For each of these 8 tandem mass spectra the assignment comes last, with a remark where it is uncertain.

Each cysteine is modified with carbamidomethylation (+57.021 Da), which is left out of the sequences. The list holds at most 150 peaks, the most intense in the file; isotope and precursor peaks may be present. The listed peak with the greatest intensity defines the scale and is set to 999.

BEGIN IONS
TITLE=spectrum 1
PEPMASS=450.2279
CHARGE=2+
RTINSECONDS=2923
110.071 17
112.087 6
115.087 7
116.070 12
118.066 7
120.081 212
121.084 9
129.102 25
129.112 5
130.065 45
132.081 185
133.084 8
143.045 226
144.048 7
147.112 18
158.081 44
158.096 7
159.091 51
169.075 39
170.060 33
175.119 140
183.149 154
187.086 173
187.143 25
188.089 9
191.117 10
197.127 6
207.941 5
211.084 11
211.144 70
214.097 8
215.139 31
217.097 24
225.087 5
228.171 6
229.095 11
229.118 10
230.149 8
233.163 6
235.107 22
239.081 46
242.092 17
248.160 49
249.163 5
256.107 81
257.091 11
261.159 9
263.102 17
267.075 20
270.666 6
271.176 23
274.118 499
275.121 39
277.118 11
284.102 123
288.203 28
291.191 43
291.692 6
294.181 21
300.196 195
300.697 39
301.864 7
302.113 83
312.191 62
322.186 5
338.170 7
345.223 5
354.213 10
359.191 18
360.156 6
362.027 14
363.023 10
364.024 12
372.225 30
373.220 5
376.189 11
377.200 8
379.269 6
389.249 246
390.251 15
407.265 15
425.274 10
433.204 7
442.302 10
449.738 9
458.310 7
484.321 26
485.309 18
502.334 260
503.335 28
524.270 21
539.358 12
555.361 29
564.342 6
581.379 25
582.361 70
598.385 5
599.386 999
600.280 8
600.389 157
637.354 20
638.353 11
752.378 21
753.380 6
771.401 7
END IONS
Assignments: 147.112 y1, 248.160 y2, 377.200 y3, 524.270 y4, 637.354 y5, 752.378 y6, 263.102 b2, 376.189 b3, 129.102 y1-H2O, 230.149 y2-H2O, 359.191 y3-H2O, 235.107 a2, 120.081 imm. F, 121.084 imm. F isotope, 249.163 y2 isotope, 638.353 y5 isotope, 753.380 y6 isotope
Proposed sequence: FDLFETK (confidence 80%)

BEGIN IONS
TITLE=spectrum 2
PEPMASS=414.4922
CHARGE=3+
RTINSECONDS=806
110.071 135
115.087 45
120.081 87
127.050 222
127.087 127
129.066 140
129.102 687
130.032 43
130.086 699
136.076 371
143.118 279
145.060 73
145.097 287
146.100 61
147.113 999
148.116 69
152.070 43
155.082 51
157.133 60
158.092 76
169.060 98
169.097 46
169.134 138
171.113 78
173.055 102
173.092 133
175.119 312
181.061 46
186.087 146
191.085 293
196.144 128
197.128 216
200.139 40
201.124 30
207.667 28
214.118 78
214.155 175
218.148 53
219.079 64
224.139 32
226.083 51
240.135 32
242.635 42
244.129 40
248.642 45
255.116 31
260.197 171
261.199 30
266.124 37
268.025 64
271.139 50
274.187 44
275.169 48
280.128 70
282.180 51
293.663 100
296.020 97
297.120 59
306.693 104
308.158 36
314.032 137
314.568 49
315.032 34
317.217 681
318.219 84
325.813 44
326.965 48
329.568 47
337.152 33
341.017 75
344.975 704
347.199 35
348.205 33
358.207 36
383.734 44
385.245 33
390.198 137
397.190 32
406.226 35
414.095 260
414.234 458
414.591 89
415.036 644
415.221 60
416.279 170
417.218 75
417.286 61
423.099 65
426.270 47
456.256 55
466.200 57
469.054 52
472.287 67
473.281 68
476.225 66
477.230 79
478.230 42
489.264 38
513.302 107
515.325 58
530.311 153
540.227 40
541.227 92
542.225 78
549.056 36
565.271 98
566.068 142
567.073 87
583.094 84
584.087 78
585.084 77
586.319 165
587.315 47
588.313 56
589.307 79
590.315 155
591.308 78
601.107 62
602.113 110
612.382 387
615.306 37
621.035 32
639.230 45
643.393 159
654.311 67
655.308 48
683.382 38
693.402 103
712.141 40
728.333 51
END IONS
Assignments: 147.113 y1, 260.197 y2, 317.217 y3, 416.279 y4, 173.055 b2, 469.054 b4, 584.087 b5, 712.141 b6, 129.102 y1-H2O, 130.086 y1-NH3, 513.302 y5-NH3, 566.068 b5-H2O, 145.060 a2, 271.139 int NVG, 148.116 y1 isotope, 261.199 y2 isotope, 318.219 y3 isotope, 417.286 y4 isotope, 567.073 b5-H2O isotope
Proposed sequence: GDNEDQNVGIK + an iron(III) ion in place of three protons (+52.911 Da) (site open) (confidence 90%)

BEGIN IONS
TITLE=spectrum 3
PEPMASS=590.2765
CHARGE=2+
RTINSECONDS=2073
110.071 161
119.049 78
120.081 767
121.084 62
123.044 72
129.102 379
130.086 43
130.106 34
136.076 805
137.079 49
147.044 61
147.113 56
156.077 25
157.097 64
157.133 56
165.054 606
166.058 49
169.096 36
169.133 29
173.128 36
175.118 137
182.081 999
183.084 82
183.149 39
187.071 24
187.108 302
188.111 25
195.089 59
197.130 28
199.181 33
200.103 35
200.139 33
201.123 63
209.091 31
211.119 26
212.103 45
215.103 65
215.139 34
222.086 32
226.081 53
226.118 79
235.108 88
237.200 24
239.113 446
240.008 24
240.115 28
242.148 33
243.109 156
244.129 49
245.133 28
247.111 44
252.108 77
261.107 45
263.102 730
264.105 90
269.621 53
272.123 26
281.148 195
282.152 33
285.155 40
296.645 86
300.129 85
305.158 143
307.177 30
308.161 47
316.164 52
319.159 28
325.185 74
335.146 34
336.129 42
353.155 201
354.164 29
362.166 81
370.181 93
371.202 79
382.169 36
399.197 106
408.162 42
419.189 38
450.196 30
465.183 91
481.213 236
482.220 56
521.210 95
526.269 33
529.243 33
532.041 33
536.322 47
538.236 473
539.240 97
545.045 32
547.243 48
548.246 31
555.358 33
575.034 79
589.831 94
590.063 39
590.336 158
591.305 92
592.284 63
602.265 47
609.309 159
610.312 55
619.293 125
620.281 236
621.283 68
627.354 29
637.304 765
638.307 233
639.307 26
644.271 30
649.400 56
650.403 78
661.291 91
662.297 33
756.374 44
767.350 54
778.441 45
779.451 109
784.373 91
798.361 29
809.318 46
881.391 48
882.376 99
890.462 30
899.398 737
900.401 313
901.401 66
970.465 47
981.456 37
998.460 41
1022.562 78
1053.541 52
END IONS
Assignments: 182.081 y1, 281.148 y2, 239.113 b2, 353.155 b3, 481.213 b4, 538.236 b5, 269.621 b5²⁺, 637.304 b6, 319.159 b6²⁺, 784.373 b7, 899.398 b8, 998.460 b9, 335.146 b3-H2O, 336.129 b3-NH3, 521.210 b5-NH3, 261.107 b5-NH3²⁺, 619.293 b6-H2O, 620.281 b6-NH3, 767.350 b7-NH3, 881.391 b8-H2O, 882.376 b8-NH3, 211.119 a2, 609.309 a6, 756.374 a7, 970.465 a9, 129.102 int GV-CO, 157.097 int GV, 187.108 int DV-CO, 215.103 int DV, 235.108 int FD-CO, 243.109 int NQ, 252.108 int HN, 263.102 int FD, 285.155 int QGV, 300.129 int NQG, 399.197 int NQGV, 419.189 int GVFD, 110.071 imm. H, 120.081 imm. F, 136.076 imm. Y, 121.084 imm. F isotope, 130.106 int GV-CO isotope, 137.079 imm. Y isotope, 183.084 y1 isotope, 188.111 int DV-CO isotope, 240.115 b2 isotope, 264.105 int FD isotope, 282.152 y2 isotope, 482.220 b4 isotope, 539.240 b5 isotope, 610.312 a6 isotope, 621.283 b6-NH3 isotope, 638.307 b6 isotope, 639.307 b6 2nd isotope, 900.401 b8 isotope, 901.401 b8 2nd isotope
Proposed sequence: THNQGVFDVY (confidence 99%)
Modified residues: none
Mass error: +2.4 ppm
Share of listed intensity explained: 69%
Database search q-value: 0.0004
Order not fixed by the main ion series: T1-H2

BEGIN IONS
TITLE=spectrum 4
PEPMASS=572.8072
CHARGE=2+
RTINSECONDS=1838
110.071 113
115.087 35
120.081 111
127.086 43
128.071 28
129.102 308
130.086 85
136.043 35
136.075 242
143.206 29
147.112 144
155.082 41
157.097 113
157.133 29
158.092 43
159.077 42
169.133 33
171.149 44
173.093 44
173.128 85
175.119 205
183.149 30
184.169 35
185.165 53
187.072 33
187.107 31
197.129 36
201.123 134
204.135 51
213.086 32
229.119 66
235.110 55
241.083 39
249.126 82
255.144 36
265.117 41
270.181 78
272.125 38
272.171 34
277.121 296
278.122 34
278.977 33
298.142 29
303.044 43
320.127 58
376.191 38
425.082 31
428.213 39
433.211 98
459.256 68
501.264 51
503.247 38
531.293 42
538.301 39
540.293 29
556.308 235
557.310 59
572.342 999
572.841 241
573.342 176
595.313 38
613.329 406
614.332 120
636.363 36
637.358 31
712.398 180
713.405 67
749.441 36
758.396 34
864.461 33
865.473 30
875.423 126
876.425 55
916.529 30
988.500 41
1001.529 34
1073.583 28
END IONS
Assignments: 147.112 y1, 204.135 y2, 459.256 y5, 556.308 y6, 613.329 y7, 712.398 y8, 875.423 y9, 157.097 b2, 270.181 b3, 433.211 b4, 130.086 y1-NH3, 187.107 y2-NH3, 538.301 y6-H2O, 595.313 y7-H2O, 129.102 a2, 127.086 int GP-CO, 155.082 int GP, 159.077 int GT, 249.126 int LM[+31.9898]-CO, 277.121 int LM[+31.9898], 320.127 int M[+31.9898]VG, 376.191 int VLM[+31.9898], 278.122 int LM[+31.9898] isotope, 557.310 y6 isotope, 614.332 y7 isotope, 713.405 y8 isotope, 876.425 y9 isotope
Proposed sequence: GVLM[+31.9898]VGPPGTGK (confidence 90%)
Modified residues: dioxidation on M4
Mass error: +3.5 ppm
Share of listed intensity explained: 43%
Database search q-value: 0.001
Order not fixed by the main ion series: G1-V2, P8-T10

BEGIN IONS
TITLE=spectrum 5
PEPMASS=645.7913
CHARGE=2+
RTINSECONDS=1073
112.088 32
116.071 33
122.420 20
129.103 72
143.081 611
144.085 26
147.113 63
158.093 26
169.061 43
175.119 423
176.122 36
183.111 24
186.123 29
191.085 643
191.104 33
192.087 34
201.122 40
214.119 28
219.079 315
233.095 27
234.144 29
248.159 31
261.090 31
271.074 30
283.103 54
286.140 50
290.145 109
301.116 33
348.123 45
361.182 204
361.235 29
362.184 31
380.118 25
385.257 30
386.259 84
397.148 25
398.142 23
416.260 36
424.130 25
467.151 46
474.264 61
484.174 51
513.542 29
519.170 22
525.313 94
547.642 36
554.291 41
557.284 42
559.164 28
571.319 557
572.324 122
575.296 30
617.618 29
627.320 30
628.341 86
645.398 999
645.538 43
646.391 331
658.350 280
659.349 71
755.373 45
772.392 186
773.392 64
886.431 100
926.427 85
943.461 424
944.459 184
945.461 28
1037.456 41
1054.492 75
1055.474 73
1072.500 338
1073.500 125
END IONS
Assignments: 175.119 y1, 290.145 y2, 361.182 y3, 474.264 y4, 571.319 y5, 658.350 y6, 772.392 y7, 886.431 y8, 943.461 y9, 1072.500 y10, 219.079 b2, 348.123 b3, 158.093 y1-NH3, 554.291 y5-NH3, 755.373 y7-NH3, 926.427 y9-NH3, 1054.492 y10-H2O, 1055.474 y10-NH3, 191.085 a2, 233.095 int ME-CO, 261.090 int ME, 283.103 int EGN-H2O, 301.116 int EGN, 112.088 imm. R-NH3, 176.122 y1 isotope, 192.087 a2 isotope, 362.184 y3 isotope, 572.324 y5 isotope, 659.349 y6 isotope, 773.392 y7 isotope, 944.459 y9 isotope, 945.461 y9 2nd isotope, 1073.500 y10 isotope
Proposed sequence: SMEGNNSPLADR (confidence 99%)
Modified residues: none
Mass error: +0.8 ppm
Share of listed intensity explained: 59%
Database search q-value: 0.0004
Order not fixed by the main ion series: S1-M2

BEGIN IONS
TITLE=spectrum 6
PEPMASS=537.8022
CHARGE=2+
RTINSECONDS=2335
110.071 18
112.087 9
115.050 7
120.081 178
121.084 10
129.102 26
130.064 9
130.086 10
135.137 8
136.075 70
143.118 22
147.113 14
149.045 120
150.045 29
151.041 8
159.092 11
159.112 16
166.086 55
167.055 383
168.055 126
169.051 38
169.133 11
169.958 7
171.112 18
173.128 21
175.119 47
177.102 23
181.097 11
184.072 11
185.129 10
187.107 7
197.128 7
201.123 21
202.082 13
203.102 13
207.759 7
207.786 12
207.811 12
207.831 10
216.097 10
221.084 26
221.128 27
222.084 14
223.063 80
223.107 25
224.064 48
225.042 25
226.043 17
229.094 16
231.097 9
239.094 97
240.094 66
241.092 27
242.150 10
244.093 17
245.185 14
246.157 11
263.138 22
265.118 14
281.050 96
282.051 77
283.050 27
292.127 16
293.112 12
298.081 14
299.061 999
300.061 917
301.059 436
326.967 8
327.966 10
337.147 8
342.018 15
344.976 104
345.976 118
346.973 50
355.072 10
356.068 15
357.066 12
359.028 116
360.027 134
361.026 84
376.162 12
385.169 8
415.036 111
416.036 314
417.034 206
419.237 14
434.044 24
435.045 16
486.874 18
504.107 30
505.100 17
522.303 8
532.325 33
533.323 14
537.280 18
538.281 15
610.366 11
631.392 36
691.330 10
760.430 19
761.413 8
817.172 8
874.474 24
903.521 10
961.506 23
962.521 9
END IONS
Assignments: 166.086 y1, 263.138 y2, 419.237 y3, 532.325 y4, 631.392 y5, 760.430 y6, 874.474 y7, 961.506 y8, 201.123 b2, 173.128 a2, 112.087 imm. R-NH3, 120.081 imm. F, 121.084 imm. F isotope
Proposed sequence: LSNEVIRPF (confidence 90%)
Modified residues: none
Mass error: +2.7 ppm
Share of listed intensity explained: 7%
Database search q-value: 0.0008
Order not fixed by the main ion series: none

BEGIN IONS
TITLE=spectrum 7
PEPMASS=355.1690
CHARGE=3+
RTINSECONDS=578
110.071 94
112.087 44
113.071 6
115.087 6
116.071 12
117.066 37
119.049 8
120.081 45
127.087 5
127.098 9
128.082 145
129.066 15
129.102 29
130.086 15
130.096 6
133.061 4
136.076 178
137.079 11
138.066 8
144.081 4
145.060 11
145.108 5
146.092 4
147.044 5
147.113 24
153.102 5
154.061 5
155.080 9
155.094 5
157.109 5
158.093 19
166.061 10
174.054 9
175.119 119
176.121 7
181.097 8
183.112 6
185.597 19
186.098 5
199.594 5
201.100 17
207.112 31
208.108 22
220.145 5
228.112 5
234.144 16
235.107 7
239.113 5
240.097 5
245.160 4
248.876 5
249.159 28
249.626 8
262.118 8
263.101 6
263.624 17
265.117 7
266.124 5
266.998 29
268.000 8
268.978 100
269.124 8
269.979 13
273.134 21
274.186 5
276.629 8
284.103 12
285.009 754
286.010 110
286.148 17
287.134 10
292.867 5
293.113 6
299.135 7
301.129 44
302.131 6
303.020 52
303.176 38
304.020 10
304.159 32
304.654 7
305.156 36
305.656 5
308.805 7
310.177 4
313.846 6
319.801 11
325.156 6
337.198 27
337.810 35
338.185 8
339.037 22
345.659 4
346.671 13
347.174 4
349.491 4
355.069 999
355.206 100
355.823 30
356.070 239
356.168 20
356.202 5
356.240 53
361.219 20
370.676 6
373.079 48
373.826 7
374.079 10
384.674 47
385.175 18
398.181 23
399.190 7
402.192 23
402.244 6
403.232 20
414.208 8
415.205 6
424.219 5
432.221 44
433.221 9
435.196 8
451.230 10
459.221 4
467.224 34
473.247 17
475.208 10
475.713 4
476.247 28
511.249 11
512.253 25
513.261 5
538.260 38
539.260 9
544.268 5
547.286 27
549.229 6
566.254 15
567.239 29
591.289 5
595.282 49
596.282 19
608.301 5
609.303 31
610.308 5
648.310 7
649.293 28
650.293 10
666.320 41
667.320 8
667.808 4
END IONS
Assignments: 175.119 y1, 304.159 y2, 467.224 y3, 538.260 y4, 666.320 y5, 402.192 y6²⁺, 398.181 b3, 199.594 b3²⁺, 263.624 b4²⁺, 157.109 y1-H2O, 158.093 y1-NH3, 286.148 y2-H2O, 287.134 y2-NH3, 648.310 y5-H2O, 649.293 y5-NH3, 475.208 y7-NH3²⁺, 349.491 p-NH3³⁺, 110.071 imm. H, 112.087 imm. R-NH3, 136.076 imm. Y, 137.079 imm. Y isotope, 176.121 y1 isotope, 475.713 y7-NH3²⁺ isotope, 539.260 y4 isotope, 650.293 y5-NH3 isotope, 667.320 y5 isotope
Proposed sequence: PYHQAYER (confidence 99%)
Modified residues: none
Mass error: -2.9 ppm
Share of listed intensity explained: 16%
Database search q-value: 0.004
Order not fixed by the main ion series: P1-Y2

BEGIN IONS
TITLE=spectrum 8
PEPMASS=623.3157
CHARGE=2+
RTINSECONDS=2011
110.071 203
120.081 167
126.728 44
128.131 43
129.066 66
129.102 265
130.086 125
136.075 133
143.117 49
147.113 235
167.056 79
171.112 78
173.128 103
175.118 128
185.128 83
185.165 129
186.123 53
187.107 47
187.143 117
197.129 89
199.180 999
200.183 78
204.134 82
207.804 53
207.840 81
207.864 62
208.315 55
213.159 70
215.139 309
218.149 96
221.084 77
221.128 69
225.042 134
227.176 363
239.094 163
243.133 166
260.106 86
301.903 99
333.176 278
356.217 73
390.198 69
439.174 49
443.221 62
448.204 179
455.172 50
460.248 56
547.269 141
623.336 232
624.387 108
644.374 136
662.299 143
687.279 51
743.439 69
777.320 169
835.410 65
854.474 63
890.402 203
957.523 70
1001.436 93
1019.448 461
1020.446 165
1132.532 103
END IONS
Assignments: 147.113 y1, 333.176 y3, 448.204 y4, 547.269 y5, 662.299 y6, 777.320 y7, 890.402 y8, 1019.448 y9, 1132.532 y10, 227.176 b2, 356.217 b3, 129.102 y1-H2O, 130.086 y1-NH3, 1001.436 y9-H2O, 199.180 a2, 215.139 int IE-CO, 243.133 int IE, 200.183 a2 isotope, 1020.446 y9 isotope
Proposed sequence: IIEIDDVDGEK (confidence 98%)
Modified residues: none
Mass error: +2.6 ppm
Share of listed intensity explained: 54%
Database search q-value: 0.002
Order not fixed by the main ion series: G9-E10

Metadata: enzyme=trypsin. MS instrument: Q Exactive | fragmentation: HCD.